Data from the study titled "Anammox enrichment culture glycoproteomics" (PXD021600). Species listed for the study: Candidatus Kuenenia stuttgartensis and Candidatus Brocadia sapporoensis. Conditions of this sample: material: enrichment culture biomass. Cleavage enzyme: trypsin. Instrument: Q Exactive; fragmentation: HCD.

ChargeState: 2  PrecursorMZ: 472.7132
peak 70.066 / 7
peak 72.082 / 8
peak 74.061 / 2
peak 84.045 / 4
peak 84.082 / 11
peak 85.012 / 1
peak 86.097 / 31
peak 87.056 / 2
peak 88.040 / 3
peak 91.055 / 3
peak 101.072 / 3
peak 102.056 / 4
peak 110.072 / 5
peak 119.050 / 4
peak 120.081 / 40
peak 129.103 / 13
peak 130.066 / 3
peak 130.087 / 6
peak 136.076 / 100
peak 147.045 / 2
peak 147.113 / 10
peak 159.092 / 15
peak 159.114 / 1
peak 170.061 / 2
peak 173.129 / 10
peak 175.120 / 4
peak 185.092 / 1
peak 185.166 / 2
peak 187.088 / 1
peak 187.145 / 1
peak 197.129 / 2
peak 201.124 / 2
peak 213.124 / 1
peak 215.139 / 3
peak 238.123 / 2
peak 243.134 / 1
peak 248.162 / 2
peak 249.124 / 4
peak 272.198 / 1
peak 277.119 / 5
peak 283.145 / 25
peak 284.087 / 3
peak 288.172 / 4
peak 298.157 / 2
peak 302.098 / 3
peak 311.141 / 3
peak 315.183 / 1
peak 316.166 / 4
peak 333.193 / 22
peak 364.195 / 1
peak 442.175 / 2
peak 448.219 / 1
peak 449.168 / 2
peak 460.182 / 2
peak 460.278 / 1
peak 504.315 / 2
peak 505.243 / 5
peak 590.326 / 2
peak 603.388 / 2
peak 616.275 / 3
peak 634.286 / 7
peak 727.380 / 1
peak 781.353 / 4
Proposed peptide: YFEGDWK (0.99)
Precursor mass error: +4.5 ppm
Share of listed intensity explained: 70%
Bonds covered: 6 of 6
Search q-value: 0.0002
Ion assignments:
peak 70.066 / 7 (?)
peak 72.082 / 8 (?)
peak 74.061 / 2 (?)
peak 84.045 / 4 (immonium E-H2O)
peak 84.082 / 11 (immonium K-NH3)
peak 85.012 / 1 (?)
peak 86.097 / 31 (?)
peak 87.056 / 2 (?)
peak 88.040 / 3 (immonium D)
peak 91.055 / 3 (?)
peak 101.072 / 3 (?)
peak 102.056 / 4 (immonium E)
peak 110.072 / 5 (?)
peak 119.050 / 4 (?)
peak 120.081 / 40 (immonium F)
peak 129.103 / 13 (y1-H2O)
peak 130.066 / 3 (?)
peak 130.087 / 6 (y1-NH3)
peak 136.076 / 100 (immonium Y)
peak 147.045 / 2 (?)
peak 147.113 / 10 (y1)
peak 159.092 / 15 (immonium W)
peak 159.114 / 1 (?)
peak 170.061 / 2 (?)
peak 173.129 / 10 (?)
peak 175.120 / 4 (?)
peak 185.092 / 1 (?)
peak 185.166 / 2 (?)
peak 187.088 / 1 (?)
peak 187.145 / 1 (?)
peak 197.129 / 2 (?)
peak 201.124 / 2 (?)
peak 213.124 / 1 (?)
peak 215.139 / 3 (?)
peak 238.123 / 2 (?)
peak 243.134 / 1 (?)
peak 248.162 / 2 (?)
peak 249.124 / 4 (int FE-CO)
peak 272.198 / 1 (?)
peak 277.119 / 5 (int FE)
peak 283.145 / 25 (a2)
peak 284.087 / 3 (int EGD-H2O)
peak 288.172 / 4 (?)
peak 298.157 / 2 (?)
peak 302.098 / 3 (int EGD)
peak 311.141 / 3 (b2)
peak 315.183 / 1 (y2-H2O)
peak 316.166 / 4 (y2-NH3)
peak 333.193 / 22 (y2)
peak 364.195 / 1 (?)
peak 442.175 / 2 (?)
peak 448.219 / 1 (y3)
peak 449.168 / 2 (int FEGD)
peak 460.182 / 2 (?)
peak 460.278 / 1 (?)
peak 504.315 / 2 (?)
peak 505.243 / 5 (y4)
peak 590.326 / 2 (?)
peak 603.388 / 2 (?)
peak 616.275 / 3 (y5-H2O)
peak 634.286 / 7 (y5)
peak 727.380 / 1 (?)
peak 781.353 / 4 (y6)